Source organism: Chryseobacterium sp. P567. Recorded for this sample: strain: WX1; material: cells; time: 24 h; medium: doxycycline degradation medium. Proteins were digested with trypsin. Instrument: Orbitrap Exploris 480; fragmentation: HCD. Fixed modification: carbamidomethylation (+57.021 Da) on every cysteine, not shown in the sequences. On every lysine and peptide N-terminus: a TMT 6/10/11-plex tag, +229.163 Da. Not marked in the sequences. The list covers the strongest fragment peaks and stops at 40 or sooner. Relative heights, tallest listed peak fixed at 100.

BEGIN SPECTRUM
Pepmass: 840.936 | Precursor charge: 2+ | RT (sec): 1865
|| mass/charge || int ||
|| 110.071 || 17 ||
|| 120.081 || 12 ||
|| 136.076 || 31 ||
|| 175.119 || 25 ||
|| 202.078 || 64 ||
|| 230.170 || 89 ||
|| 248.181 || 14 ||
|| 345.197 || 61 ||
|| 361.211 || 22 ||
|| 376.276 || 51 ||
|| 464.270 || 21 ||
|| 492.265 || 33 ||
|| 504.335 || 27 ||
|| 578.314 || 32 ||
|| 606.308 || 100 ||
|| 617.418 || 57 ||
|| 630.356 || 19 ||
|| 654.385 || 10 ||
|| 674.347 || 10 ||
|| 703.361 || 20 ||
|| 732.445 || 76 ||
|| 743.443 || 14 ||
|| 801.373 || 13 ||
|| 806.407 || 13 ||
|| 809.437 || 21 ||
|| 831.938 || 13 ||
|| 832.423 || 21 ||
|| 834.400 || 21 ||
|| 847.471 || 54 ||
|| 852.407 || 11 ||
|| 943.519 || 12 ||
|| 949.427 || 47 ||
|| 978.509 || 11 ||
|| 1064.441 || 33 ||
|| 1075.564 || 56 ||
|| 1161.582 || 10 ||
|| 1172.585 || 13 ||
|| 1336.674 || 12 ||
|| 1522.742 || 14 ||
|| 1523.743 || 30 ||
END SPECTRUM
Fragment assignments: 120.081 = imm(F); 230.170 = cleaved tag; 345.197 = b1+; 376.276 = y1+; 464.270 = a2+; 492.265 = b2+; 504.335 = y2+; 578.314 = a3+; 606.308 = b3+; 617.418 = y3+; 703.361 = b4+; 732.445 = y4+; 806.407 = a5+; 831.938 = precursor-H2O++; 832.423 = precursor-NH3++; 834.400 = b5+; 847.471 = y5+; 949.427 = b6+; 978.509 = y6+; 1075.564 = y7+; 1172.585 = y8-NH3+; 1336.674 = y9+
Best match: DFNPMN[Deamidated]DIQK (secure, 99%)
Mods: deamidation on N6; Formula: C68[13C]8H119N15[15N]2O23S; Theoretical neutral mass: 1679.8595 Da; Cleavages seen: 9 of 9; Precursor neutral mass: 1679.857 Da; Stretches of unproven order: none